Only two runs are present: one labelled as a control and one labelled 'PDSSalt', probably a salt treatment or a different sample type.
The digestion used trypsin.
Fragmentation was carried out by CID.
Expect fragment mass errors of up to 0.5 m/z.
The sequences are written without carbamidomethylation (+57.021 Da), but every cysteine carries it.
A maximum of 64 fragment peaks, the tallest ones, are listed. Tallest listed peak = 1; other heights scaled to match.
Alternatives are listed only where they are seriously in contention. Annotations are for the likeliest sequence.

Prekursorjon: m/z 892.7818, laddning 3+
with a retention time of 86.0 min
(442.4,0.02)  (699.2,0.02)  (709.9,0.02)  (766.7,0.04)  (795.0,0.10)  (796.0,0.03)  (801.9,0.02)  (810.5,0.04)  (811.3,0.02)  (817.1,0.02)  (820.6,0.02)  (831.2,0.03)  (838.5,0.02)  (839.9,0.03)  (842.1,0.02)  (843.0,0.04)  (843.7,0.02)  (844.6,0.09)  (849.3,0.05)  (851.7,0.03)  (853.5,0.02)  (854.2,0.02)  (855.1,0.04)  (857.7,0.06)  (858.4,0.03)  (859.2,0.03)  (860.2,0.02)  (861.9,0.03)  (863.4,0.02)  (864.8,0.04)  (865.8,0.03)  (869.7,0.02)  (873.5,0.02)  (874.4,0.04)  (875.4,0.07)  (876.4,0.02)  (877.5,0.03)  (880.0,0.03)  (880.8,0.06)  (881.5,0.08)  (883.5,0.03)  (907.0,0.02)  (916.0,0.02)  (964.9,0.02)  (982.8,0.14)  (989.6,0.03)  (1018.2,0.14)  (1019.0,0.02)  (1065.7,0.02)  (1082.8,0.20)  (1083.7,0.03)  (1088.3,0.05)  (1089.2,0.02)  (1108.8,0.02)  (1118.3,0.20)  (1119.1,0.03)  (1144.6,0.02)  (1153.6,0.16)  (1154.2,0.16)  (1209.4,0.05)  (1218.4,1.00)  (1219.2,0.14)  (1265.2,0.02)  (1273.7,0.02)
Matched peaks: {"699.2": "y6", "709.9": "y12^2", "795.0": "y14^2 +GL", "844.6": "y15^2 +V", "982.8": "y17^2 +YL", "1018.2": "y18^2 +A", "1082.8": "y19^2 +E", "1118.3": "y20^2 +A", "1153.6": "y21^2 +A", "1218.4": "y22^2 +E"}
What it could be: {"LQEAAEAYLVGLFEDTNLCAIHAK": 0.99}
Modifications: only the fixed ones | Molecular formula: C119H186N30O38S | Calculated monoisotopic mass: 2675.3265 Da | Precursor error: -1.1 ppm | Share of listed intensity explained: 52% | Residues the ladder does not order: L1-Q2, Y8-L9, G11-L12, F13-L18, C19-K24